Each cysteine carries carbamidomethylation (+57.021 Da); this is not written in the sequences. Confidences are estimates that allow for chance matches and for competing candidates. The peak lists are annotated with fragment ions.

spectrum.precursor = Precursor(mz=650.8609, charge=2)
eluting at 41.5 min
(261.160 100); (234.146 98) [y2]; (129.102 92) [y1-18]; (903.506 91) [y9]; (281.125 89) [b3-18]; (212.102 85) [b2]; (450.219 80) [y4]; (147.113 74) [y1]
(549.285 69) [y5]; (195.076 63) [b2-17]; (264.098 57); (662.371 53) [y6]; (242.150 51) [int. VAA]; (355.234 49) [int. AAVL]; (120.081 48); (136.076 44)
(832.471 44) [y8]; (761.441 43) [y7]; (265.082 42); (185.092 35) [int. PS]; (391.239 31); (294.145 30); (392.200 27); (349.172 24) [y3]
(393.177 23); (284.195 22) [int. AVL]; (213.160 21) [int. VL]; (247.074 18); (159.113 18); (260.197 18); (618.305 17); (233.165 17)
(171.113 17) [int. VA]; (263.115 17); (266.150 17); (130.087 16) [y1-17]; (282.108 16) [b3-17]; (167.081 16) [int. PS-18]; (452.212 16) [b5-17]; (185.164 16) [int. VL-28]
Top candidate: NPSVAAVLVTDSK
P(correct): 99%
Chemical formula: C56H97N15O20
Calculated mass: 1299.7034 Da
Explained intensity: 69%
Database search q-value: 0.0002
Observed mass: 1299.707 Da

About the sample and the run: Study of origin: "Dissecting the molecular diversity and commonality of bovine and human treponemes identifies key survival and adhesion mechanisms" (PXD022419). Cleaved with trypsin. The mass spectrometer used for acquisition was Q Exactive.